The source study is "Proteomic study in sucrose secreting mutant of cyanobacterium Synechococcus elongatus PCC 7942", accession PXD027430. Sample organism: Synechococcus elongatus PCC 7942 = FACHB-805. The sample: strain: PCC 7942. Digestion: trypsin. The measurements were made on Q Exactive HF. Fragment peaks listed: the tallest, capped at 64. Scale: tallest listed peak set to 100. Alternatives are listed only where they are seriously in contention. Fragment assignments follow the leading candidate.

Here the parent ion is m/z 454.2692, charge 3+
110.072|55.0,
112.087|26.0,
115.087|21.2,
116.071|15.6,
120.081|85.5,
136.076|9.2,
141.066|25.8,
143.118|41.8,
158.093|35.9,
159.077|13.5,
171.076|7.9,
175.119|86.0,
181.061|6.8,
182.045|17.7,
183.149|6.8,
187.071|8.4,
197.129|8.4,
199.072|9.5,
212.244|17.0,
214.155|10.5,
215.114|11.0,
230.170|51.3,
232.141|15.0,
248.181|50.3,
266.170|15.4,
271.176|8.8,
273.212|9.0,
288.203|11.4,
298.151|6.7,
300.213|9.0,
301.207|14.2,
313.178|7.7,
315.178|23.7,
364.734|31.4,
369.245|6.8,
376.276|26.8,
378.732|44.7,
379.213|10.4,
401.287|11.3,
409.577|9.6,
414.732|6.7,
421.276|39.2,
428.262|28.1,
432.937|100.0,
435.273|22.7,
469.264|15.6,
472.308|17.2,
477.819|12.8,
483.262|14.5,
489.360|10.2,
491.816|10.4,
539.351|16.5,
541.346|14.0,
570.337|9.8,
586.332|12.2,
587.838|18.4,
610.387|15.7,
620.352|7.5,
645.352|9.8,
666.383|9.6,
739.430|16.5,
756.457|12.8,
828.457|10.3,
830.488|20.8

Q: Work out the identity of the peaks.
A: y1 +R = 175.12, y2 +G = 232.14, b5 = 756.46, b5^2 = 378.73, b6^2 +I = 435.27, b7^2 +L = 491.82, y1-17 = 158.09, y2-17 = 215.11, y3-64 = 315.18, y4-64 = 428.26, y5-64 = 541.35, b3-17 = 539.35, b4-17 = 610.39, b5-17 = 739.43, precursor-64^3 = 432.94, imm. R-17 = 112.09, intact tag = 230.17

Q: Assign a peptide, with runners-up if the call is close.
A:
- [TMT6plex]-RLGAEILM[Oxidation]GR - very strong

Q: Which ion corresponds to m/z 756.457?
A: m/z: 756.457 | Ion: b5 | Description: the first 5 residues (RLGAE), charge 1+

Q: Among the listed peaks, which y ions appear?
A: y1 and y2.

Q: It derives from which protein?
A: Dihydrolipoyl dehydrogenase (Synpcc7942_1198, Q31NZ1), residues 109 to 118 (shared; other genes: 2).